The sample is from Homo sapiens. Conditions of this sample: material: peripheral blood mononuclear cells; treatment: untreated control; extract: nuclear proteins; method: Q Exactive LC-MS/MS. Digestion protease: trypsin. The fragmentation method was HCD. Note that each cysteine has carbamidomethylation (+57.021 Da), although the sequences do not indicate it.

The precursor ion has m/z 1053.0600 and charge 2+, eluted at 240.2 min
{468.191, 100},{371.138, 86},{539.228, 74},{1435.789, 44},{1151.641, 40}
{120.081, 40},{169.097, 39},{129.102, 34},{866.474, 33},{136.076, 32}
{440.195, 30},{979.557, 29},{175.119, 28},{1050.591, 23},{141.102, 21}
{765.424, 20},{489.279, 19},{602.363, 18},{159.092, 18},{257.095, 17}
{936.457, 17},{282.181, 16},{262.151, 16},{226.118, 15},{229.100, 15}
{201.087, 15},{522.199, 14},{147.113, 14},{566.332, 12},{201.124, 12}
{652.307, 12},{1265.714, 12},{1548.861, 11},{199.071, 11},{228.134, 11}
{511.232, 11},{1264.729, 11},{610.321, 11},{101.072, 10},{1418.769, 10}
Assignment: CLNPALGNLTALTYLNLSR picked at isotope +1, probability 0.55 or CLN(deam)PALGNLTALTYLNLSR, probability 0.30
From protein: Leucine-rich repeat and calponin homology domain-containing protein 4 (LRCH4, O75427)
Protein positions: 105-123
Protein's organism: Homo sapiens
Fragment annotation (first sequence): 468.191 b4-NH3, 371.138 b3-NH3, 539.228 b5-NH3, 1435.789 y13, 1151.641 y10, 169.097 int. PA, 866.474 y7, 136.076 immonium Y, 979.557 y8, 175.119 y1, 1050.591 y9, 141.102 int. PA-CO, 765.424 y6, 489.279 y4, 602.363 y5, 936.457 b9-NH3, 282.181 int. PAL, 262.151 y2, 566.332 int. PALGNL, 201.124 int. LS, 652.307 b6-NH3, 1548.861 y14, 228.134 int. LN, 1264.729 y11, 1418.769 y13-NH3